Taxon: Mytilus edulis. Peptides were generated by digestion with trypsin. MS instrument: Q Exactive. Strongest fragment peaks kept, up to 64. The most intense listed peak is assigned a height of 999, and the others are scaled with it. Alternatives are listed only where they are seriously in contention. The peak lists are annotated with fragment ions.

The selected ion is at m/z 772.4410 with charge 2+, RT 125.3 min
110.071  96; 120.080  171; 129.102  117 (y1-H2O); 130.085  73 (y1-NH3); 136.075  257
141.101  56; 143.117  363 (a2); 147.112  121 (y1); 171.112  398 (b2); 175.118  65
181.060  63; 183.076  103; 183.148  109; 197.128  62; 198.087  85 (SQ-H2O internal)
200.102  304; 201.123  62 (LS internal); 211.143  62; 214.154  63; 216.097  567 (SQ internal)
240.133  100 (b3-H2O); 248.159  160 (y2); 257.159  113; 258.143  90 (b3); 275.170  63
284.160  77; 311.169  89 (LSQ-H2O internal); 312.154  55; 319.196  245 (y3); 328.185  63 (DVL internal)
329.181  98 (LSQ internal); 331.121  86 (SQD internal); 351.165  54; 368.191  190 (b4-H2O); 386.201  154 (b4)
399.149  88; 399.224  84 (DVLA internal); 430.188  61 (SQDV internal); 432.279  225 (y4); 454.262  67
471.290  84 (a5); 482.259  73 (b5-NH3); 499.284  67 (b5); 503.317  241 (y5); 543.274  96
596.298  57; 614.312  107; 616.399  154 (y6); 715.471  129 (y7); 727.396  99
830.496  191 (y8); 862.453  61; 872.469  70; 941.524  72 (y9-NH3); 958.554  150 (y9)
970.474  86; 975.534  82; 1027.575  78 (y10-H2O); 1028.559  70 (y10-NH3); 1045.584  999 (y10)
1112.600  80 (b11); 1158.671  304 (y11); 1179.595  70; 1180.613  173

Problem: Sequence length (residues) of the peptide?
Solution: Residue count: 15.

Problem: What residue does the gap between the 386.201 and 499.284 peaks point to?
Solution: Gap of 113.083 observed, consistent with residue mass 113.084 for leucine or isoleucine (L/I).

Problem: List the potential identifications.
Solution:
  GLSQISQDVLALATK	very high

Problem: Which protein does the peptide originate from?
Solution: Acetyltransferase component of pyruvate dehydrogenase complex (MEDL_46351, A0A8S3TJ82), residues 385 to 399; number of other genes with the same peptide: 1.